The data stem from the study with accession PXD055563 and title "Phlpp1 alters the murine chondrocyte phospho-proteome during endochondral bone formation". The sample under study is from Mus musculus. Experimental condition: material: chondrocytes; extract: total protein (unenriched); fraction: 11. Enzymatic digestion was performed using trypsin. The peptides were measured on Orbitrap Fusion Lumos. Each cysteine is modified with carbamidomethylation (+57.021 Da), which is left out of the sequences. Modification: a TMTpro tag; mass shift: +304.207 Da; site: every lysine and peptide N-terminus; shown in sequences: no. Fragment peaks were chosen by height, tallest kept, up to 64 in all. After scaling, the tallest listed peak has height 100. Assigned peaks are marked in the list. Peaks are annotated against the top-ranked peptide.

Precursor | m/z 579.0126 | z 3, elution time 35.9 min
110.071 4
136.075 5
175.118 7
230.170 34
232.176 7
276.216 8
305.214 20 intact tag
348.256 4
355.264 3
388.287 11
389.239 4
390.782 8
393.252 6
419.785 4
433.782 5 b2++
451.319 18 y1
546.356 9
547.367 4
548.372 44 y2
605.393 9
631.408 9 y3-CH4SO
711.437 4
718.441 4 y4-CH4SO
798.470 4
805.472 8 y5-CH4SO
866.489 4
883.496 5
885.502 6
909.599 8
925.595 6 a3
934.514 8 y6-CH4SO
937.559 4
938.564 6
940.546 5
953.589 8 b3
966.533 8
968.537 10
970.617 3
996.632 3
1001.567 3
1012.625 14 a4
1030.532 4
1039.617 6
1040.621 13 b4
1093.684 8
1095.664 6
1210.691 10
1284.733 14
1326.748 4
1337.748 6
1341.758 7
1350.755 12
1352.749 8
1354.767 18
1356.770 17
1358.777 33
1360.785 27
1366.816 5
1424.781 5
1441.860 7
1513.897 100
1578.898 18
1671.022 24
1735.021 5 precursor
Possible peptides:
1. KESSM(ox)PK 99%
Precursor mass error: -0.4 ppm | Matched intensity: 23% | Species: Mus musculus | Order not fixed by the main ion series: K1-E2